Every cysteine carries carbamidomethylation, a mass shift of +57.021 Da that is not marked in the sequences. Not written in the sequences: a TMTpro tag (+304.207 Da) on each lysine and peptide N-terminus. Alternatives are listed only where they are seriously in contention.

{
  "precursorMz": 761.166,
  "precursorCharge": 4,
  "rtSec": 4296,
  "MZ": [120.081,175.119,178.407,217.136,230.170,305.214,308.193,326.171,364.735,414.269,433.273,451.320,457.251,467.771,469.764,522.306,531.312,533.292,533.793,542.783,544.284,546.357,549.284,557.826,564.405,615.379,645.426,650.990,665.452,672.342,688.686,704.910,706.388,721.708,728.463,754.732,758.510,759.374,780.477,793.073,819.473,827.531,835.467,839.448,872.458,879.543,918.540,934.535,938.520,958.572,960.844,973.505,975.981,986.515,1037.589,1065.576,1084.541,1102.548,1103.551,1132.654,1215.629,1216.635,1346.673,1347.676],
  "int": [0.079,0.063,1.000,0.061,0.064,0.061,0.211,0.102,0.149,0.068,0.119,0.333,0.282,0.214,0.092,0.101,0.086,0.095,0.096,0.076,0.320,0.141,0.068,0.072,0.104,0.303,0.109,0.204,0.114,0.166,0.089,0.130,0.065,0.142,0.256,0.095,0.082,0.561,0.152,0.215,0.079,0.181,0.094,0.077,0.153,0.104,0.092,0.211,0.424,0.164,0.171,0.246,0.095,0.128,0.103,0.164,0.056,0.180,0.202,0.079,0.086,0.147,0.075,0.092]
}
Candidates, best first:
#1 EDQEETKPTFDIVVDTLK with a sodium ion in place of a proton (+21.982 Da) (unlocalised) [tentative, 40%]
#2 something else [tentative, 60%]
Measured neutral mass: 3040.635 Da
Assigned peaks: Imm-F 120.081, intact tag 305.214, y1 451.320, y7(2+) 546.357, b2 549.284, y2 564.405, y3 665.452, y4 780.477, y5 879.543, b11(2+) 975.981

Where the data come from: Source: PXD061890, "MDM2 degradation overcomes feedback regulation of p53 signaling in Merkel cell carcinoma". Source organism: Homo sapiens. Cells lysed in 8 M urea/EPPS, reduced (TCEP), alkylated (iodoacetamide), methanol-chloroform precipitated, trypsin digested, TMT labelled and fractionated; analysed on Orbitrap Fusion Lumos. Digest: trypsin. The spectra come from Orbitrap Fusion Lumos, and fragmentation was by HCD.